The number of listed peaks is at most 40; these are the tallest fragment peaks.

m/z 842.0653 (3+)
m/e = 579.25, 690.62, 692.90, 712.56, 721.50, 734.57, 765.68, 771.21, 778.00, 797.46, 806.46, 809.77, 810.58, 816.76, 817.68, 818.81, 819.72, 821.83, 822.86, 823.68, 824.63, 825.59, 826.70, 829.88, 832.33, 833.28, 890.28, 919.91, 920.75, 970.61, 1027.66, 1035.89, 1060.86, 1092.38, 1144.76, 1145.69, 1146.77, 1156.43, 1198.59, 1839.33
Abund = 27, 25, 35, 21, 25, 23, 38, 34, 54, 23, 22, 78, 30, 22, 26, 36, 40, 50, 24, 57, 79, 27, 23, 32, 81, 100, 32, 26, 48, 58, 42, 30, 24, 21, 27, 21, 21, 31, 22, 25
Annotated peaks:
y8	970.61
y10 +DL	1198.59
b12++	721.50
b7-H2O	806.46
b12-H2O++	712.56
b14-H2O++	817.68
Putative IDs:
1. [Carbamidomethyl]-LPSAHTC[Carbamidomethyl]FNQLDLPAYESFEK - speculative
2. LPSAH[Carbamidomethyl]TC[Carbamidomethyl]FNQLDLPAYESFEK - speculative
The peaks do not settle the modification site.

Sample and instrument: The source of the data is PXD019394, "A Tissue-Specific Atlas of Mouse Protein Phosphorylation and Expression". The material is from Mus musculus. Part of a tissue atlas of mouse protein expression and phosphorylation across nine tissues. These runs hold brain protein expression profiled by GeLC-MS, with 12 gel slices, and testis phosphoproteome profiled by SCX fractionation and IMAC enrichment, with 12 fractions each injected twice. Recorded for this sample: run type: fraction series; material: brain; extract: whole proteome, in-gel tryptic digest; fraction: 1. Proteins were digested with trypsin. Instrument: LTQ Orbitrap, CID. Low-resolution MS/MS; allow 0.5 m/z on fragment masses.